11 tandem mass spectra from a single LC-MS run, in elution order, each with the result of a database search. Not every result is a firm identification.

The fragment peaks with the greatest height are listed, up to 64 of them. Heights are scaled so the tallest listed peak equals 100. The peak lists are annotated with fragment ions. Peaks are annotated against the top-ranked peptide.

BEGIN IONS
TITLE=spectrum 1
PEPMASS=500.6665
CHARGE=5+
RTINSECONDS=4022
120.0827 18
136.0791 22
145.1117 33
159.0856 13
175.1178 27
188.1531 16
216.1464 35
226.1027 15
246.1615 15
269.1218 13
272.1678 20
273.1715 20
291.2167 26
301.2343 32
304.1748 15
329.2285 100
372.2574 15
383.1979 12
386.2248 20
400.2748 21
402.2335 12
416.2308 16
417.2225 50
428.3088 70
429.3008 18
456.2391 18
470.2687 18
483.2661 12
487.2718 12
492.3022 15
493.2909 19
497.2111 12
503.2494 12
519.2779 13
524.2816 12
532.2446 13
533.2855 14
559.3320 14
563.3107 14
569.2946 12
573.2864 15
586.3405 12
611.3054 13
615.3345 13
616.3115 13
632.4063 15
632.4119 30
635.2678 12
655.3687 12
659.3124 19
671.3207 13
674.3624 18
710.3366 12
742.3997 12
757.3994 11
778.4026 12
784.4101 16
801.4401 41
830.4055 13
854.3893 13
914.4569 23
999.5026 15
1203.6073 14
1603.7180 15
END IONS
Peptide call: unassigned

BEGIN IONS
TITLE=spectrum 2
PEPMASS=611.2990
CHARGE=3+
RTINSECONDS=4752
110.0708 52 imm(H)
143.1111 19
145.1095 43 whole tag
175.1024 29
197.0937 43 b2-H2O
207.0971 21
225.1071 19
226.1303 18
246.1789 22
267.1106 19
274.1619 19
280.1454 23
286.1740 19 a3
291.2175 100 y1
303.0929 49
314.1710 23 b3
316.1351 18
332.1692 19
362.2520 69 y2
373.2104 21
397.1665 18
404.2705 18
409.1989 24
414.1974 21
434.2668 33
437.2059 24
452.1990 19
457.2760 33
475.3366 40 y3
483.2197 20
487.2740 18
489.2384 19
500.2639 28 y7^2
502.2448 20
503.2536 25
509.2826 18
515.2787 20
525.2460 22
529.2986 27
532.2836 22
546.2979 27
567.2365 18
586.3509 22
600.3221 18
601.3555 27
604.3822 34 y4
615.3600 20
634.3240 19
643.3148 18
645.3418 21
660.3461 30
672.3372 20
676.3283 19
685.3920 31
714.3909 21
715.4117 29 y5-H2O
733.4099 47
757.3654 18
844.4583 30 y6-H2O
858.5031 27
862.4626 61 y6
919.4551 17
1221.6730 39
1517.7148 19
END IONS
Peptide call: [+42.0106]-TAVMAETSHEEELAK[+144.1021]
Confidence: 99%
Protein: DUF1641 domain-containing protein (DN052_09355, A0A2W1K283)

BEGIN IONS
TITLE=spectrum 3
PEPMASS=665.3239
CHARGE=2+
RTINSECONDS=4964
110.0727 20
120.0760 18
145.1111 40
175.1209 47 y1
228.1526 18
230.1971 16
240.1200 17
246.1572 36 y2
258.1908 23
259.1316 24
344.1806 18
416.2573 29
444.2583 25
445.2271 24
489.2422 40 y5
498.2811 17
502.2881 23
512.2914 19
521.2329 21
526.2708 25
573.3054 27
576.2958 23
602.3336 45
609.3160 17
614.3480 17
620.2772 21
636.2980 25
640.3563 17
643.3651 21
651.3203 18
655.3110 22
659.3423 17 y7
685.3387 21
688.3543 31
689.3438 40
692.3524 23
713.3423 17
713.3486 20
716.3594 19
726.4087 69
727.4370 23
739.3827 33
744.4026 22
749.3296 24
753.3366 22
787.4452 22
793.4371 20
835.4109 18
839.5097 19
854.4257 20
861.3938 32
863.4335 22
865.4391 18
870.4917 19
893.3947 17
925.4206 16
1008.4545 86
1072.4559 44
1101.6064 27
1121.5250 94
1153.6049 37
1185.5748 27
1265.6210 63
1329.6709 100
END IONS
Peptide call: [+42.0106]-DDRLEAVGGEAR
Confidence: 40%
Not ruled out: [+144.1021]-LFGDSM[+15.9949]GWTR, 5%; something else, 55%
Another sequence also explains some of the peaks.

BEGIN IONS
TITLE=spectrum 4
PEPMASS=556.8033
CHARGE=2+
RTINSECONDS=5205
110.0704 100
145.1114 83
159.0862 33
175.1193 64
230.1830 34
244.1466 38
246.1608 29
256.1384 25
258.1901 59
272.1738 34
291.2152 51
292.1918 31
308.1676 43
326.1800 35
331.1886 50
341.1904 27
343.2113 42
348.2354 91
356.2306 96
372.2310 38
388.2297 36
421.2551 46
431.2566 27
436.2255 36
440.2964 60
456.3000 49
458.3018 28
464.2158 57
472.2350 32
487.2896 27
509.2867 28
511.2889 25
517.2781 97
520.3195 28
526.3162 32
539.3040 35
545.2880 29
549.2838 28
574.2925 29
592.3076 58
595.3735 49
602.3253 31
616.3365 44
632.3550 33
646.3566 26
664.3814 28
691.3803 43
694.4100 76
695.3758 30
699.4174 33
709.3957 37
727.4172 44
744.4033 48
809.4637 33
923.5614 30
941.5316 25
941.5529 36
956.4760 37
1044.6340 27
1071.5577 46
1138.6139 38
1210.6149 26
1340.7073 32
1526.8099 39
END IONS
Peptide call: unassigned

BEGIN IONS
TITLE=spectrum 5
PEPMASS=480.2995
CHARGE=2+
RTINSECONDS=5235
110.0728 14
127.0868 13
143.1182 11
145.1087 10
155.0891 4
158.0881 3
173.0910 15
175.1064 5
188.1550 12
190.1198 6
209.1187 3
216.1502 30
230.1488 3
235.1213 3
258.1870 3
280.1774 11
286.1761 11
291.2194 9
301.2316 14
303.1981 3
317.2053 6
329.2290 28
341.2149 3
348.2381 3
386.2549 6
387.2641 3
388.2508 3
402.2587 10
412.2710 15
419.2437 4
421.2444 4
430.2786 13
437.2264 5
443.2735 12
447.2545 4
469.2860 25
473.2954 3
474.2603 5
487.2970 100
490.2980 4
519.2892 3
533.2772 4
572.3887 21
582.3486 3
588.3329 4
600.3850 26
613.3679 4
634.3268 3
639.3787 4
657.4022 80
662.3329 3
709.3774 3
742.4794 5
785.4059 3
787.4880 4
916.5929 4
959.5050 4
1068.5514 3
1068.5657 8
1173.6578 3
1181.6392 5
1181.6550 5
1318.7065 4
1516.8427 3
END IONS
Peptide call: no reliable match

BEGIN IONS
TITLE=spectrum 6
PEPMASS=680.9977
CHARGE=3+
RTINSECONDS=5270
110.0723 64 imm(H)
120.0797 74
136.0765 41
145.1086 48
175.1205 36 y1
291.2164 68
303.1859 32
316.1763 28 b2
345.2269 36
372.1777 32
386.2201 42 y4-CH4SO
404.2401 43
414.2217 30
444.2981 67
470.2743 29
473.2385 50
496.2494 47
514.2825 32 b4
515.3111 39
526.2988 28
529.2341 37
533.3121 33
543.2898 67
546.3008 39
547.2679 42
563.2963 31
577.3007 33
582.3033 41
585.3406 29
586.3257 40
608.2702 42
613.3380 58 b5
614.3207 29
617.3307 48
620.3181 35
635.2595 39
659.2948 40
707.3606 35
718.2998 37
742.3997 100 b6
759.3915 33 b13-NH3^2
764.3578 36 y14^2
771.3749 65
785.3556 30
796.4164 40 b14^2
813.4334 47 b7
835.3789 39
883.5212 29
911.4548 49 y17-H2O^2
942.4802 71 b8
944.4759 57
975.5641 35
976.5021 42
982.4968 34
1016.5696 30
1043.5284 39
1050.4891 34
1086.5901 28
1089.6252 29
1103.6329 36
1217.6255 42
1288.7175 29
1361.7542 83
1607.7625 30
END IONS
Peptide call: [+144.1021]-GNPTVEAEVHLENGAM[+15.9949]GR
Confidence: 60%
Not ruled out: something else, 40%

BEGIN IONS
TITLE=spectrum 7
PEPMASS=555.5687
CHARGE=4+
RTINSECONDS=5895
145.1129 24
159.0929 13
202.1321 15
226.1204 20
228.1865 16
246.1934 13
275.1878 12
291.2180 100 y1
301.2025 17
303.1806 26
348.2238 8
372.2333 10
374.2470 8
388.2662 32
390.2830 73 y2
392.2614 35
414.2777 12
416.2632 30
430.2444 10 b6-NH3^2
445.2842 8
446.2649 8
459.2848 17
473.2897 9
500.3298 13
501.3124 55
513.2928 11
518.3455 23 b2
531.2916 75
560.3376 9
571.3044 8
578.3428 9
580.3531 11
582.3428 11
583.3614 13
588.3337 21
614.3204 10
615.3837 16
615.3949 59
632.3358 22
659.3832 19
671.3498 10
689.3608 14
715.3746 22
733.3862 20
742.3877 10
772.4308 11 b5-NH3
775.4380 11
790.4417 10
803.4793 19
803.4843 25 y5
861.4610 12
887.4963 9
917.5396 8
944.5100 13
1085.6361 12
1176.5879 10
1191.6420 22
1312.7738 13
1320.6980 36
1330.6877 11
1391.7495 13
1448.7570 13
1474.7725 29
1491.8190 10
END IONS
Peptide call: [+144.1021]-TK[+144.1021]AAESNEALLEQRVK[+144.1021]
Confidence: 35%
Not ruled out: something else, 65%

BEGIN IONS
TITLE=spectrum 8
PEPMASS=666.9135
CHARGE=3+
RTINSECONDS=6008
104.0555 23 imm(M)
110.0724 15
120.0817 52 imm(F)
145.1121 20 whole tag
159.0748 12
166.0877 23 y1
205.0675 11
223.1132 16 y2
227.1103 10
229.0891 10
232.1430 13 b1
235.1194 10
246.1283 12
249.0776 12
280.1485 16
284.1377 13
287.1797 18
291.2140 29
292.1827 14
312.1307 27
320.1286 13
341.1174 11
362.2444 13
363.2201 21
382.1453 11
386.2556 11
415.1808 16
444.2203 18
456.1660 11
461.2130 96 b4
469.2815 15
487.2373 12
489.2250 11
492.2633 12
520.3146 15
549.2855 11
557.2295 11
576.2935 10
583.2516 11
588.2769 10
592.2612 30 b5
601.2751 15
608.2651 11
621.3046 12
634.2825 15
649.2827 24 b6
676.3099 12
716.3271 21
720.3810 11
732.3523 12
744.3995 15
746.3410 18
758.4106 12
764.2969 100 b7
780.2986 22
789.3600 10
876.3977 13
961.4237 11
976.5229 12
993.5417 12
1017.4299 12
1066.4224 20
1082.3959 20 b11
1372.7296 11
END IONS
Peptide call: [+144.1021]-SGGDMGDM[+15.9949]GGGMGGM[+15.9949]GGMGGF
Confidence: 25%
Not ruled out: [+144.1021]-SGGDMGDM[+15.9949]GGGMGGMGGM[+15.9949]GGF, 25%; [+144.1021]-SGGDMGDM[+15.9949]GGGM[+15.9949]GGMGGMGGF, 20%; [+144.1021]-SGGDMGDMGGGM[+15.9949]GGM[+15.9949]GGMGGF, 5%; something else, 25%
The fragments leave the site open.

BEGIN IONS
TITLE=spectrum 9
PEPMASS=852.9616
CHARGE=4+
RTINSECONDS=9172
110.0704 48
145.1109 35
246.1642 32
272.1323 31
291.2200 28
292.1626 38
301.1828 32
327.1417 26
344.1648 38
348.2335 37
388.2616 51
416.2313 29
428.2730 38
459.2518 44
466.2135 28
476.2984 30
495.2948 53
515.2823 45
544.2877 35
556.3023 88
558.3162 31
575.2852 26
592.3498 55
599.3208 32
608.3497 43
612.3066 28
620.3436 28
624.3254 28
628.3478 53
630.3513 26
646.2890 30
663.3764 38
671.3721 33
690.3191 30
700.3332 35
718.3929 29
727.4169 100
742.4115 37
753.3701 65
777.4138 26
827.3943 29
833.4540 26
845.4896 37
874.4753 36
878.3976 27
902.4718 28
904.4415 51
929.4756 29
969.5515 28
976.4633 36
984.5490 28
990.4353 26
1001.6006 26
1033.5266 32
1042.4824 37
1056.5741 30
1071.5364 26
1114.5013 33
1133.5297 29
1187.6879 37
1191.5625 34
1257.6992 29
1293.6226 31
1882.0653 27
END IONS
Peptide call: no confident match

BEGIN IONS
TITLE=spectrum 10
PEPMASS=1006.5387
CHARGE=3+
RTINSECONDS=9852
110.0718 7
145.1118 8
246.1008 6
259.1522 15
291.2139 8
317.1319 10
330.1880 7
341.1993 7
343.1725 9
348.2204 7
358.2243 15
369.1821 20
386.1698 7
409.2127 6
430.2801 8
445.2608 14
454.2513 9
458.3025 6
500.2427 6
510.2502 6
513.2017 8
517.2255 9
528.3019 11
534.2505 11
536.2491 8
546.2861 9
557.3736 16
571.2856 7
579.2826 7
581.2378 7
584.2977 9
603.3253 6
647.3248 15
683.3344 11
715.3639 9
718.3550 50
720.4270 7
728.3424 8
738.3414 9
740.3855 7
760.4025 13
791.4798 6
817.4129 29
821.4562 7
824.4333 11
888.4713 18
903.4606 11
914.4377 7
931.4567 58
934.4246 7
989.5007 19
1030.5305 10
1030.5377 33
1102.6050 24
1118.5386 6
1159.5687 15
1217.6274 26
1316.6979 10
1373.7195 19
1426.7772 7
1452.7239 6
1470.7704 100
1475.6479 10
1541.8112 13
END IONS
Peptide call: no reliable match

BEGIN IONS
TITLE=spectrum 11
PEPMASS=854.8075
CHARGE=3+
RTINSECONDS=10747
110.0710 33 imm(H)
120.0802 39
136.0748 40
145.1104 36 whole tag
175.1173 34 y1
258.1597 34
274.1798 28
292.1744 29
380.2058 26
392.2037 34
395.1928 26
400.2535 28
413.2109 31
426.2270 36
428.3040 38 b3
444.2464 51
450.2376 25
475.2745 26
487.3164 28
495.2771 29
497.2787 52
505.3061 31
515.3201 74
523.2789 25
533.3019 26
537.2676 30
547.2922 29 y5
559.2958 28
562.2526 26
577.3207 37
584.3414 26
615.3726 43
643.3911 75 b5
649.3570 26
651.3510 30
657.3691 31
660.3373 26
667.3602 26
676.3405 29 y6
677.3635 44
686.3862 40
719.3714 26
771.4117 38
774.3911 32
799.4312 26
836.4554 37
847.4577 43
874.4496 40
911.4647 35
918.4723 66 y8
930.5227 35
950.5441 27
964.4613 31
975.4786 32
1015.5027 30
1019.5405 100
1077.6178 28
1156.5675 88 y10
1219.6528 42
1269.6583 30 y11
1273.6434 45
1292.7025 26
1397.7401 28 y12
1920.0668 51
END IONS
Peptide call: [+144.1021]-LGISQPPLSQQIHTLEEMLGAR
Confidence: 90%
Protein: Transcriptional regulator, LysR family (AFE_2332, B7J6A1)

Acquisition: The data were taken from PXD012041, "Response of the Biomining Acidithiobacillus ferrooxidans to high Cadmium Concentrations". The sample material stems from Acidithiobacillus ferrooxidans ATCC 53993. The enzyme used for digestion was trypsin. The instrument was TripleTOF 5600.